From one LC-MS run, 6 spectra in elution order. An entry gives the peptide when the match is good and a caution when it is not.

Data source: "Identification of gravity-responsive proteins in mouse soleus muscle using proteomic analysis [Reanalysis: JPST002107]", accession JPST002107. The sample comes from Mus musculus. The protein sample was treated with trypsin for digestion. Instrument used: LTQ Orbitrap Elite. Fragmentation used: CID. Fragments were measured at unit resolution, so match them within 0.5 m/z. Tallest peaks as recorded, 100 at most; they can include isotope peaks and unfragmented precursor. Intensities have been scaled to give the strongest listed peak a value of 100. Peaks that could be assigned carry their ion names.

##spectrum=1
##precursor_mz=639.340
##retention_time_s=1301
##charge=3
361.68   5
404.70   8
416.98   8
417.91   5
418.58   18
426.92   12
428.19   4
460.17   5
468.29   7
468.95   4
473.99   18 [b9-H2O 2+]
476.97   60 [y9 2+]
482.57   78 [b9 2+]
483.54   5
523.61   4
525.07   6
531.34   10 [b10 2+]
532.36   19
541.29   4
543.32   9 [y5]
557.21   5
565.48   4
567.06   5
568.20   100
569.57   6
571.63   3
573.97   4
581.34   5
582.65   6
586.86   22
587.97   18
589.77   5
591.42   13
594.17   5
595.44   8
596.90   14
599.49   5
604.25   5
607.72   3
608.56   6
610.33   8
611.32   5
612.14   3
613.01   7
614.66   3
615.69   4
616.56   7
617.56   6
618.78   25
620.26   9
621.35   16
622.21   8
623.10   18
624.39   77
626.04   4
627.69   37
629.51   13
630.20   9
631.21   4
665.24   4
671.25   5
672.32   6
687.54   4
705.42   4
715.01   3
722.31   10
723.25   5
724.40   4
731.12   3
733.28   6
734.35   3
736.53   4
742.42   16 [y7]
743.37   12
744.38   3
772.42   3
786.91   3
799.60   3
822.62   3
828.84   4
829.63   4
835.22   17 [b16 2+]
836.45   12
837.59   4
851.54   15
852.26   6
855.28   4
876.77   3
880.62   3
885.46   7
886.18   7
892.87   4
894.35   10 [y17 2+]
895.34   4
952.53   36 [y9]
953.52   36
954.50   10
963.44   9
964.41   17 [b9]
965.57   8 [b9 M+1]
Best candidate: KGQ[Deamidated]HAAEIQPLAQSHATK [70%]; else KGQHAAEIQ[Deamidated]PLAQSHATK [15%]
Protein match: Myoglobin (Mb, P04247) | Protein's organism: Mus musculus | Precursor neutral mass: 1914.998 Da

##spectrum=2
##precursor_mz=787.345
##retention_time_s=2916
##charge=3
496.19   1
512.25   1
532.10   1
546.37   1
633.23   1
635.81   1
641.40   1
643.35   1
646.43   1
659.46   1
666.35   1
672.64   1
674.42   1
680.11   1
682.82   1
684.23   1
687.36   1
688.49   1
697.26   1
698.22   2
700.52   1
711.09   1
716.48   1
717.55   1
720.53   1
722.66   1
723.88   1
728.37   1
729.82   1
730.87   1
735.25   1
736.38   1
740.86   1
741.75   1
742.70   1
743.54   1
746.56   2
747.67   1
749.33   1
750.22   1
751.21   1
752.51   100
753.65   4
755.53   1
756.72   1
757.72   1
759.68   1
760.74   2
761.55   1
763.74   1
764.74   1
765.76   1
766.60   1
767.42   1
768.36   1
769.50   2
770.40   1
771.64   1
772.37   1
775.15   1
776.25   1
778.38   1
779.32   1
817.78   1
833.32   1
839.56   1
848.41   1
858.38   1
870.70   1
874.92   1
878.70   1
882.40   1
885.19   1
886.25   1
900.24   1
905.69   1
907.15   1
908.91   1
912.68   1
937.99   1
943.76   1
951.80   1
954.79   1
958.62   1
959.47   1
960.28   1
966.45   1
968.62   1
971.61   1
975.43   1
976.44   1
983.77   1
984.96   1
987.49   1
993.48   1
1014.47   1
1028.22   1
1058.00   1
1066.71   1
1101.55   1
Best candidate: no reliable match
Precursor neutral mass: 2359.013 Da

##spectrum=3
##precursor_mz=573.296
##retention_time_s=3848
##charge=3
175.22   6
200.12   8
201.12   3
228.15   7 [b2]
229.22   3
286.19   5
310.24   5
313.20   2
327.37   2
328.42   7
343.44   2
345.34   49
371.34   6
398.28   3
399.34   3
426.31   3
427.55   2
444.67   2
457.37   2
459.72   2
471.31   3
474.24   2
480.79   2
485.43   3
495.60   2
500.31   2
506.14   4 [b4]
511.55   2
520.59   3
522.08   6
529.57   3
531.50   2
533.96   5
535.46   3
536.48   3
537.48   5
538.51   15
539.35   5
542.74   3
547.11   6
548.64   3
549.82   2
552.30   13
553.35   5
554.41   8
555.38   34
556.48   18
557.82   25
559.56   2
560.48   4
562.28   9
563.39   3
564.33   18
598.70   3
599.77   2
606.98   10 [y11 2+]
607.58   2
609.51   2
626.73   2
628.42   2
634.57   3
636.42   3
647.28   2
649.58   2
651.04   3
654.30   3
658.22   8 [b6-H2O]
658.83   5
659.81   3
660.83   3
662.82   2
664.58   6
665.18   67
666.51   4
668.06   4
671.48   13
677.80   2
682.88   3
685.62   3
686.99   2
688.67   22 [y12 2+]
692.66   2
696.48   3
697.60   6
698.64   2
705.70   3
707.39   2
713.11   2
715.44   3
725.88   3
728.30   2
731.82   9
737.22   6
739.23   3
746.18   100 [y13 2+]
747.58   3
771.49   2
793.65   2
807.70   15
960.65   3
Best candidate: NLDYVATSIH[Carbamidomethyl]EAVTK [40%]; else NLDYVATSIHE[Carbamidomethyl]AVTK [10%]; else NLDYVATSIHEAVTK[Carbamidomethyl] [10%]; else anything else [40%]
Precursor neutral mass: 1716.866 Da

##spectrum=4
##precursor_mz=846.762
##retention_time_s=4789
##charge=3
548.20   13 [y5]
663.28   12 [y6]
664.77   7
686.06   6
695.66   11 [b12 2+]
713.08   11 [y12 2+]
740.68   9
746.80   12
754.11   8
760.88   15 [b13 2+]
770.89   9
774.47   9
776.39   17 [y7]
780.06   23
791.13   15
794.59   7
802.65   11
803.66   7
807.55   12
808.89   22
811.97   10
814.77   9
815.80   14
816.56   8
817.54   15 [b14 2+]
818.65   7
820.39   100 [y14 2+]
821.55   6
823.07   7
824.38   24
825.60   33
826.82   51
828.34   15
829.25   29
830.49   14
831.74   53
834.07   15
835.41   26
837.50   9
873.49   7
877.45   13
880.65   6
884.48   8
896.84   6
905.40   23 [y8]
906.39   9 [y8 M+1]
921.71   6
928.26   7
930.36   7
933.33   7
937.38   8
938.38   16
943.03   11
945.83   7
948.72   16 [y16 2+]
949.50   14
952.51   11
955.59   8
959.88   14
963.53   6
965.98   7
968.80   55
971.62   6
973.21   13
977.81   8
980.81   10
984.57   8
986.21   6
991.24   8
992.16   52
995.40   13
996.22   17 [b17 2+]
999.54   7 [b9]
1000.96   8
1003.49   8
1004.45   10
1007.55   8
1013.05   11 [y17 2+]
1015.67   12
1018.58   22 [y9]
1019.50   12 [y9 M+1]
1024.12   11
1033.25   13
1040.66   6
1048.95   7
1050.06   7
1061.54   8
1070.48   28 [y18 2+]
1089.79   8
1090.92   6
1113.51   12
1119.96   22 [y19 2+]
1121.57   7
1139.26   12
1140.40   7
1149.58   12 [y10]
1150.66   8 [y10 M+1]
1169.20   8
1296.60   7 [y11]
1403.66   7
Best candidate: LSVVDQ[Deamidated]EKVDKFMIELDGTENK [45%]; else anything else [55%]
Precursor neutral mass: 2537.264 Da

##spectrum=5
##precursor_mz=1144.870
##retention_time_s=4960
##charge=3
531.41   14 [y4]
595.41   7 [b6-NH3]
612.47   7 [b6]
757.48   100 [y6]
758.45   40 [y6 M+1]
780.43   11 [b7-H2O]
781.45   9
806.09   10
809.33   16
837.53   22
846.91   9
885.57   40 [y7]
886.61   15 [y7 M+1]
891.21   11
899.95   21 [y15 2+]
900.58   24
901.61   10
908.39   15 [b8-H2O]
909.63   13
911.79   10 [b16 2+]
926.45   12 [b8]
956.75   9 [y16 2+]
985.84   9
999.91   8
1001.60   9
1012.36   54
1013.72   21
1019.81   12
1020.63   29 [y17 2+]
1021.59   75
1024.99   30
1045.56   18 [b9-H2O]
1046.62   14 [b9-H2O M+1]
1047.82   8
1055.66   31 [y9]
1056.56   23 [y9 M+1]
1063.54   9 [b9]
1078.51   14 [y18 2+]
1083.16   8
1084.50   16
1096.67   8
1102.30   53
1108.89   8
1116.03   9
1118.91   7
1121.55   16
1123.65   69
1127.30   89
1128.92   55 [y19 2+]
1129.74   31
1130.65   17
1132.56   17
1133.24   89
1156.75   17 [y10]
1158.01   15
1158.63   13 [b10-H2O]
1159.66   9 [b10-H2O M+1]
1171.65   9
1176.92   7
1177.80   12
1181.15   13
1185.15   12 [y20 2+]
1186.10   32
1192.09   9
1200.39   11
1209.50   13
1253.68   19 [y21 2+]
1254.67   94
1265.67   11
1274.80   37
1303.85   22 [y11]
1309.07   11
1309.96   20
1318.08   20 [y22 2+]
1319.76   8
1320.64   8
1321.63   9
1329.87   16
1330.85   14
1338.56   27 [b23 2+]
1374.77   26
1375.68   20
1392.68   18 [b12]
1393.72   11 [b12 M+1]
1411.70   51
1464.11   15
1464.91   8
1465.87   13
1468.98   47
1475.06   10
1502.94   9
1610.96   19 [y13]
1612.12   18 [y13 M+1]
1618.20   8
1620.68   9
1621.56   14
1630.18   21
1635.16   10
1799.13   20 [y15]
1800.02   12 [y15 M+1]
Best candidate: EGSSHNWQHITDQIGMFC[Carbamidomethyl]FTGLKPEQVER as its M+1 isotope [85%]; else EGSSHNWQHITDQ[Deamidated]IGMFC[Carbamidomethyl]FTGLKPEQVER [5%]
Mods: carbamidomethylation on C18 | Chemical formula: C149H223N43O47S2 | Protein match: Aspartate aminotransferase, mitochondrial (Got2, P05202) | Protein's organism: Mus musculus | Precursor neutral mass: 3431.588 Da (M+1 peak) | Stretches of unproven order: E1-N6, G15-M16, F17-C18, G21-L22, P24-E25, Q26-R29

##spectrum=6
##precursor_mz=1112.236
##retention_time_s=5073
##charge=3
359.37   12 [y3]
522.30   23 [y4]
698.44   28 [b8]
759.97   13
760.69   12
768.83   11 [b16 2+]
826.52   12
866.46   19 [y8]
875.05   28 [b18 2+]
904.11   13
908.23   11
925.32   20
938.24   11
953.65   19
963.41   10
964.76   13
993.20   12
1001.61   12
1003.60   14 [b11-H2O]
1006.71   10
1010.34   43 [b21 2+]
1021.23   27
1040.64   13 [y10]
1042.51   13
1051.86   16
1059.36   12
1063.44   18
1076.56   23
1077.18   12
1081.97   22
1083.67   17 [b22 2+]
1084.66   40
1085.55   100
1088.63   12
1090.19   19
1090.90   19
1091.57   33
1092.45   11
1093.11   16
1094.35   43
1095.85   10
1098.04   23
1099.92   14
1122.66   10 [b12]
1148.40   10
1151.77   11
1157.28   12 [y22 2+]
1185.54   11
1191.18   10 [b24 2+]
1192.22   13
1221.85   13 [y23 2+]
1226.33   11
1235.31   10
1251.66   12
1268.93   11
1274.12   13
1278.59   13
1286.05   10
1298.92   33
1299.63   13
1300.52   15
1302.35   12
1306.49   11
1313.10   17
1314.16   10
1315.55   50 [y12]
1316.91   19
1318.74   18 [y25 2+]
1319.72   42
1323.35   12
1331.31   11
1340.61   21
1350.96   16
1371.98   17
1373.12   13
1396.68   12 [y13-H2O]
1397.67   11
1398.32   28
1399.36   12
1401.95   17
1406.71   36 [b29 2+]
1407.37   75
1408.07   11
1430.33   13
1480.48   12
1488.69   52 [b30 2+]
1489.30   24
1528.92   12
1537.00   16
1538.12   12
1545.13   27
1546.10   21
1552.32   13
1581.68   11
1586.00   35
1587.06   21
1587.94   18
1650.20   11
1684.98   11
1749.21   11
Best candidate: AALSAGKVPPETIDSVIVGNVM[Oxidation]QSSSDAAYLAR as its M+1 isotope [65%]; else AALSAGKVPPETIDSVIVGNVM[Oxidation]Q[Deamidated]SSSDAAYLAR [10%]; else AALSAGKVPPETIDSVIVGN[Deamidated]VM[Oxidation]QSSSDAAYLAR [10%]; else anything else [15%]
Protein match: 3-ketoacyl-CoA thiolase, mitochondrial (Acaa2, Q8BWT1) | Protein's organism: Mus musculus | Precursor neutral mass: 3333.686 Da (M+1 peak)